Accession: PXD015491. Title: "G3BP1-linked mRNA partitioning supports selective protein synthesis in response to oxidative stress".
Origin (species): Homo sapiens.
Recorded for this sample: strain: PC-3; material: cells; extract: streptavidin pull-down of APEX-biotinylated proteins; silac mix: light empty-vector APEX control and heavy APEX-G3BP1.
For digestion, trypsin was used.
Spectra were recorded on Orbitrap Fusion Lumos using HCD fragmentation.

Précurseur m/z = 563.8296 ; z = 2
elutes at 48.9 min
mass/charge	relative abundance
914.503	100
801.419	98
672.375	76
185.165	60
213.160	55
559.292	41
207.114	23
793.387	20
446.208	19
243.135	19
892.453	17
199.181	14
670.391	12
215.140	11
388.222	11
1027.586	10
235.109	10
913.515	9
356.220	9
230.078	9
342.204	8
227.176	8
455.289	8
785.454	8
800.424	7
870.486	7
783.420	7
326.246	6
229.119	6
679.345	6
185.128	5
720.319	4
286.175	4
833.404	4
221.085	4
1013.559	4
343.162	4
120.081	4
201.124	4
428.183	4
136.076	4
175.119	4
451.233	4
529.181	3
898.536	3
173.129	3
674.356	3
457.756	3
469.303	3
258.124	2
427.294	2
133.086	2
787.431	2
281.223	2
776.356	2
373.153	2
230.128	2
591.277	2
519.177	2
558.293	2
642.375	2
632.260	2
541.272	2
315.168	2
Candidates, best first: {"VLIEILC(+57.02)TR(+10.01)": "99%"}
Calculated monoisotopic mass: 1125.6455 Da | Precursor mass error: -0.8 ppm | Intensity explained: 69% | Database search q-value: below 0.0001 | From protein: Annexin A7 (ANXA7, P20073) | Protein positions: 279-287 | Taxon: Homo sapiens | Observed mass: 1125.645 Da | Residues whose order the peaks leave open: none
Peaks accounted for: 914.503 is y7 | 801.419 is y6 | 672.375 is y5 | 185.165 is a2 | 213.160 is b2 | 559.292 is y4 | 446.208 is y3 | 243.135 is int. IE | 199.181 is int. LI-CO | 215.140 is int. IE-CO | 1027.586 is y8 | 356.220 is int. LIE | 227.176 is int. LI | 455.289 is b4 | 326.246 is b3 | 185.128 is y1 | 286.175 is y2 | 457.756 is y7²⁺ | 469.303 is int. LIEI | 427.294 is a4